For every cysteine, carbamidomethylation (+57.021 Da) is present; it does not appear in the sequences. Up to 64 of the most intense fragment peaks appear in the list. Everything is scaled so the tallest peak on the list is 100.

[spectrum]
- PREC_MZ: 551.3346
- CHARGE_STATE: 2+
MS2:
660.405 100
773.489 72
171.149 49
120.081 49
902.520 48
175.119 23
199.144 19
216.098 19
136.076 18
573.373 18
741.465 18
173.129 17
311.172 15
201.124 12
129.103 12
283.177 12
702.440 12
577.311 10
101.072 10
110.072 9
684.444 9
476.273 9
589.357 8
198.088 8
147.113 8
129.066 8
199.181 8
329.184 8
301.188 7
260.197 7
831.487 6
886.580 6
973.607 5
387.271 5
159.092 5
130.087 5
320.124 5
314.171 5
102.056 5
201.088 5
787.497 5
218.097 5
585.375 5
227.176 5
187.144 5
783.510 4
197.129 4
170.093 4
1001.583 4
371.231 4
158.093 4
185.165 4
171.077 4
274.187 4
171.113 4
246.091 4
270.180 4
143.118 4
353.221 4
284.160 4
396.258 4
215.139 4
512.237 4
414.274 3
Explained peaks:
* 660.405 = y6
* 773.489 = y7
* 175.119 = y1
* 216.098 = b3
* 573.373 = y5
* 311.172 = b4-18
* 101.072 = a2
* 198.088 = b3-18
* 129.066 = b2
* 329.184 = b4
* 301.188 = a4
* 886.580 = y8
* 973.607 = y9
* 387.271 = y3
* 158.093 = y1-17
* 274.187 = y2
Assignment: GASLLSSVLVR (firm)
PTMs: none | Molecular formula: C48H88N14O15 | Calculated mass: 1100.6554 Da | Error: -0.6 ppm | Share of listed intensity explained: 40% | Bonds covered: 8 of 10 | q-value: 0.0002 | Protein match: Leucine-rich repeat protein (LRRP) (TB927.1.4180, Q4GYG0) | Protein positions: 414-424 | Observed mass: 1100.655 Da | Order taken from the database: G1-A2, S7-V8

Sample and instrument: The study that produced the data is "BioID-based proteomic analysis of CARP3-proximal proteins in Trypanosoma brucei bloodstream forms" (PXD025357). Species of origin: Trypanosoma brucei. Conditions of this sample: material: cells; time: bloodstream form. Proteolysis: trypsin. Instrument of acquisition: Q Exactive. Note that fragments of known charge are reported as if singly charged.